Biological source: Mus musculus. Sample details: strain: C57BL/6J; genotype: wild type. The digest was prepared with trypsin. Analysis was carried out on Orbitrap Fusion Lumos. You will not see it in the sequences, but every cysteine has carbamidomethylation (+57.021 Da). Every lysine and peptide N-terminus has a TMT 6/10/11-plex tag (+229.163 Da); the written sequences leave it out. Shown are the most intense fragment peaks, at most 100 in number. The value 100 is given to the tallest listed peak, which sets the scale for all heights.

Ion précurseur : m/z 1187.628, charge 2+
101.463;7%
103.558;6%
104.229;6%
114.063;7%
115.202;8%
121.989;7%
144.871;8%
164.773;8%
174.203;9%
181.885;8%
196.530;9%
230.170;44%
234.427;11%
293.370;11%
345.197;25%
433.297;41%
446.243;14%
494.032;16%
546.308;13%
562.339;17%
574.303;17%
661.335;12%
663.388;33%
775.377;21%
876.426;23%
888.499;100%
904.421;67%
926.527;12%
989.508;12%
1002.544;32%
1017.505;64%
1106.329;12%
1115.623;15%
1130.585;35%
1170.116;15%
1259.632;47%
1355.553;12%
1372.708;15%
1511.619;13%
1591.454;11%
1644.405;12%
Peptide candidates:
1) DTQSNELIEINPQTEGK, 0.99
Explained intensity: 76%; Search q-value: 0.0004; Protein: Collagen alpha-1(XVI) chain (Col16a1, Q8BLX7); Taxon: Mus musculus; Order not shown by the fragments: P12-Q13, G16-K17
Marked peaks:
433.30 → y2 +GK
562.34 → y3 +E
663.39 → y4 +T
888.50 → y6 +PQ
1002.54 → y7 +N
1115.62 → y8 +I
345.20 → b1 +D
446.24 → b2 +T
574.30 → b3 +Q
661.34 → b4 +S
775.38 → b5 +N
904.42 → b6 +E
1017.51 → b7 +L
1130.59 → b8 +I
1259.63 → b9 +E
1372.71 → b10 +I
546.31 → a3
876.43 → a6
989.51 → a7
230.17 → intact tag